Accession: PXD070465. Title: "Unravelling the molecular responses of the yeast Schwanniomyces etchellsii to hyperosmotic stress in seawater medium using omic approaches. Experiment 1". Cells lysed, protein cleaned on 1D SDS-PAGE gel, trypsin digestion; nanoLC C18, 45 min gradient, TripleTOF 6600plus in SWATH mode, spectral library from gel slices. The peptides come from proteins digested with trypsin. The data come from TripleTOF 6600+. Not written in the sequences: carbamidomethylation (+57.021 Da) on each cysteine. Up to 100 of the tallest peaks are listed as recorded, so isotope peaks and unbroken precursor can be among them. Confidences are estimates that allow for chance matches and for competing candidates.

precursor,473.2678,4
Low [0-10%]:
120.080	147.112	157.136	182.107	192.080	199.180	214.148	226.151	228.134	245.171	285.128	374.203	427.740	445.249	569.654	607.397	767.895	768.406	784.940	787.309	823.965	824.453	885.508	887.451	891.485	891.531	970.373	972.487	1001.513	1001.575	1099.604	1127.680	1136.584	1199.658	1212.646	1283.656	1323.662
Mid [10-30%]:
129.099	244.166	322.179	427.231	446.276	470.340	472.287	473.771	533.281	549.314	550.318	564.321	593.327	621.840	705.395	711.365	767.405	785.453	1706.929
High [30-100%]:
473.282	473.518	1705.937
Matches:
- IAHQVVDHVHFHLIPK (high)
Chemical formula: C89H136N26O20 | Error: -0.2 ppm | Share of listed intensity explained: 29% | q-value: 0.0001 | Residues whose order the peaks leave open: I1-A2, Q4-V5, H8-V9
Peak labels:
* 1705.937 = y_14
* 767.405 = b_13++
* 244.166 = y_2
* 564.321 = y_9++
* 470.340 = y_4
* 549.314 = b_5
* 621.840 = y_10++
* 1706.929 = y_14 isotope
* 120.080 = imm. F
* 607.397 = y_5
* 147.112 = y_1
* 157.136 = a_2
* 228.134 = QV internal
* 245.171 = y_2 isotope
* 784.940 = y_13++
* 823.965 = b_14++
* 891.531 = y_7
* 1136.584 = b_10
* 1283.656 = b_11